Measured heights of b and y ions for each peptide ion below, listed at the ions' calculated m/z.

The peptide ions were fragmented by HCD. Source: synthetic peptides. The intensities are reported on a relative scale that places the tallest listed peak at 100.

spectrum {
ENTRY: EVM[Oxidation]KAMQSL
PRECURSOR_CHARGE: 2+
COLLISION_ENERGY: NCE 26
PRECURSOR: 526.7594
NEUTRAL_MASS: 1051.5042
# MZ	RA	annotation
132.10	49	y1
219.13	100	y2
229.12	14	b2
347.19	14	y3
376.15	4	b3
412.70	4	y7++
461.21	10	b8++
462.24	7	y8++
478.23	9	y4
549.27	4	y5
575.29	7	b5
677.37	18	y6
706.33	11	b6
824.40	50	y7
834.38	17	b7
921.42	9	b8
}

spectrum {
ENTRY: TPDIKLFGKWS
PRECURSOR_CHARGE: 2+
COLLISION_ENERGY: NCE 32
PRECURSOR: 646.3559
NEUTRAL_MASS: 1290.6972
# MZ	RA	annotation
106.05	8	y1
199.11	38	b2
292.13	74	y2
314.13	100	b3
420.22	17	y3
427.22	48	b4
433.25	8	y7++
477.25	30	y4
489.79	19	y8++
500.79	37	b9++
547.31	15	y9++
555.31	28	b5
593.83	78	b10++
595.83	74	y10++
624.31	41	y5
668.40	50	b6
737.40	43	y6
815.47	34	b7
865.49	64	y7
872.49	30	b8
978.58	27	y8
1000.58	47	b9
1093.60	33	y9
1190.66	9	y10
}

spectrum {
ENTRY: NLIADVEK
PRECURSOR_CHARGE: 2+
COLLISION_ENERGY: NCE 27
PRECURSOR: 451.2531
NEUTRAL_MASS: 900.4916
# MZ	RA	annotation
147.11	5	y1
228.13	30	b2
276.16	7	y2
337.69	2	y6++
341.22	10	b3
375.22	10	y3
394.23	2	y7++
490.25	9	y4
561.29	59	y5
674.37	100	y6
787.46	4	y7
}

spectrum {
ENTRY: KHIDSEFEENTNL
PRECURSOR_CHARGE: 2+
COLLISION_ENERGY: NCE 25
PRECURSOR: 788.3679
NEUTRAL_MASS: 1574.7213
# MZ	RA	annotation
132.10	5	y1
246.14	57	y2
266.16	18	b2
347.19	26	y3
379.25	31	b3
461.24	18	y4
493.73	7	b8++
494.27	23	b4
558.25	15	b9++
581.30	6	b5
590.28	12	y5
615.28	54	b10++
665.80	86	b11++
710.35	30	b6
719.32	7	y6
722.82	100	b12++
857.42	32	b7
866.39	8	y7
986.46	52	b8
1082.46	8	y9
1115.50	60	b9
1229.54	34	b10
1330.59	33	b11
}

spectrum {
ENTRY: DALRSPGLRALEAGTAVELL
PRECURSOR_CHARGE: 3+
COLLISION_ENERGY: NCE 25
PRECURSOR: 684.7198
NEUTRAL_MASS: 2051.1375
# MZ	RA	annotation
132.10	6	y1
245.19	18	y2
300.16	1	b3
374.23	4	y3
473.30	1	y4
483.78	1	b9++
575.84	1	b11++
640.36	2	b12++
675.88	3	b13++
704.39	1	b14++
754.91	8	b15++
790.43	42	b16++
839.97	33	b17++
904.49	100	b18++
961.03	12	b19++
}

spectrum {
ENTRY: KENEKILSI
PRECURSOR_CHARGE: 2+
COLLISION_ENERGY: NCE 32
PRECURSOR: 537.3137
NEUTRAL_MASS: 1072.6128
# MZ	RA	annotation
132.10	22	y1
219.13	100	y2
258.14	8	b2
287.20	1	y5++
315.17	1	b5++
332.22	9	y3
371.71	16	b6++
372.19	10	b3
428.25	23	b7++
445.30	1	y4
471.77	16	b8++
501.23	15	b4
573.40	6	y5
629.33	27	b5
702.44	3	y6
742.41	33	b6
816.48	9	y7
855.49	27	b7
942.53	6	b8
945.53	9	y8
}